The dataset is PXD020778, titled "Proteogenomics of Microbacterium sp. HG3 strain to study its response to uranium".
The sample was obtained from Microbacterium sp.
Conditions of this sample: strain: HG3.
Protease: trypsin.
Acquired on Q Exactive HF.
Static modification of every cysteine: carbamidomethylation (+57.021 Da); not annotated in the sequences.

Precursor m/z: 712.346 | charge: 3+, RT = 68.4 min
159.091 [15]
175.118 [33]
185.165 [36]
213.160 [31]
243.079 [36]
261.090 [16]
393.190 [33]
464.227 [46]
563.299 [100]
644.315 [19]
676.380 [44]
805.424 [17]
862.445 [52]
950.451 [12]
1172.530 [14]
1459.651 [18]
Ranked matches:
1) [Acetyl]-SMLNRPASGTDTGEIVASMR (prob. 0.99)
Modifications: acetylation on the N-terminus
Formula: C86H147N27O32S2
Calculated mass: 2134.0147 Da
Cleavages seen: 10 of 19
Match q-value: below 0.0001
Measured neutral mass: 2134.016 Da
Fragment ions: y1 (175.118), y3 (393.190), y4 (464.227), y5 (563.299), y6 (676.380), y7 (805.424), y8 (862.445), b2 (261.090), b5 (644.315), b11 (1172.530), b14 (1459.651), b2-H2O (243.079), internal IV-CO (185.165), internal IV (213.160)